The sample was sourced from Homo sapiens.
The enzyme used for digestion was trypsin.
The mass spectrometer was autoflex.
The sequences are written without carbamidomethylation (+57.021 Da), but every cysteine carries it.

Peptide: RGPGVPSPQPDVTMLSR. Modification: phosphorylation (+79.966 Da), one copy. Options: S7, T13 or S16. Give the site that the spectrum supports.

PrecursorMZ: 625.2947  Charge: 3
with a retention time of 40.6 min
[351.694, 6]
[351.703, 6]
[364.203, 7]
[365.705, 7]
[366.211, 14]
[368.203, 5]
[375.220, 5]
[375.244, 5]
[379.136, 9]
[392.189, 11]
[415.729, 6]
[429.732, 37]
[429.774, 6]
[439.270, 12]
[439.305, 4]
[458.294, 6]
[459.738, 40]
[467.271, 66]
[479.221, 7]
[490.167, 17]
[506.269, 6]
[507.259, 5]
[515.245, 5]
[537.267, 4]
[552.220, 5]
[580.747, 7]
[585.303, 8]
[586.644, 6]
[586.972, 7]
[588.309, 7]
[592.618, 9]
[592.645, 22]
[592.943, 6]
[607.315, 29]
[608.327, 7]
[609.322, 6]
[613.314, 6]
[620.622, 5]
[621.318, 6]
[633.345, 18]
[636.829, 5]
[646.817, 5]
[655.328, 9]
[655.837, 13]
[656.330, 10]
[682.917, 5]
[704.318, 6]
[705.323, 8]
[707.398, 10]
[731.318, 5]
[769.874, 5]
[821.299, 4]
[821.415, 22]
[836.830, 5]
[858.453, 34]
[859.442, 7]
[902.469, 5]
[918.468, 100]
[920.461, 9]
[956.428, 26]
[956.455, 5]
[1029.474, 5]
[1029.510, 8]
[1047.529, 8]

So it is S7: RGPGVPS[Phospho]PQPDVTMLSR. Fits S7, not T13: y8++ at 459.738, y5 at 607.315 and y8 at 918.468. It is S7, and not S16, that fits y8++ at 459.738, y5 at 607.315 and y8 at 918.468.

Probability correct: 99%
Marked peaks: 365.705 = b8-H3PO4++, 368.203 = b4, 429.732 = b9-H3PO4++, 459.738 = y8++, 467.271 = b5, 490.167 = int PS[Phospho]PQ, 506.269 = y4, 537.267 = int PQPDV, 585.303 = b12-H3PO4++, 592.645 = parent-H3PO4+++, 607.315 = y5, 633.345 = b7-H3PO4, 655.328 = y12-H3PO4++, 704.318 = y12++, 731.318 = b7, 821.415 = y7, 858.453 = b9-H3PO4, 918.468 = y8, 956.428 = b9